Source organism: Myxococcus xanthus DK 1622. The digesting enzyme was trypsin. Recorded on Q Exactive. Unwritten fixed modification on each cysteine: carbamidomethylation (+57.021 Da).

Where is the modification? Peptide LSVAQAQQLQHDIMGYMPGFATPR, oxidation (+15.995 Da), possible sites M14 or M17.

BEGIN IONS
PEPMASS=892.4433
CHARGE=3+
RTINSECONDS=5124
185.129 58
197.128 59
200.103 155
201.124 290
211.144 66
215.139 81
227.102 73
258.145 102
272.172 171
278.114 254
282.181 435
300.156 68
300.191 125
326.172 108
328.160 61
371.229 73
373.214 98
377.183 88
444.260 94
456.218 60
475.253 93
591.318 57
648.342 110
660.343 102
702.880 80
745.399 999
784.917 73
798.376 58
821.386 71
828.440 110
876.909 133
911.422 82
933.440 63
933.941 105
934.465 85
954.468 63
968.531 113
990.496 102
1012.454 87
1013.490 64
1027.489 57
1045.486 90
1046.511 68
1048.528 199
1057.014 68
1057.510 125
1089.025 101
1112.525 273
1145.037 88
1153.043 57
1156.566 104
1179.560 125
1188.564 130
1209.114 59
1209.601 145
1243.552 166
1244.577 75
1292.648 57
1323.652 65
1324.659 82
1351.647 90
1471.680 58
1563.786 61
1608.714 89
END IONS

M17, not M14, is consistent with y10 at 1112.525 and b14 at 1563.786. The modification is on M17: LSVAQAQQLQHDIMGYM[Oxidation]PGFATPR.

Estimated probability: 0.99
Peak assignments: 200.10 internal-AQ; 201.12 b2; 258.15 internal-SVA; 272.17 y2; 282.18 b3-H2O; 300.19 b3; 328.16 internal-QAQ; 371.23 b4; 373.21 y3; 377.18 internal-GFAT; 444.26 y4; 456.22 internal-QAQQ; 591.32 y5; 648.34 y6; 660.34 b12++; 745.40 y7; 828.44 y8-CH4SO; 1057.01 y19-CH4SO++; 1057.51 y19-CH4SO++ 13C; 1089.03 y19++; 1112.53 y10; 1153.04 y20++; 1156.57 y21-CH4SO++; 1179.56 y21-H2O++; 1188.56 y21++; 1243.55 y11; 1292.65 y12-CH4SO; 1471.68 y13; 1563.79 b14; 1608.71 y14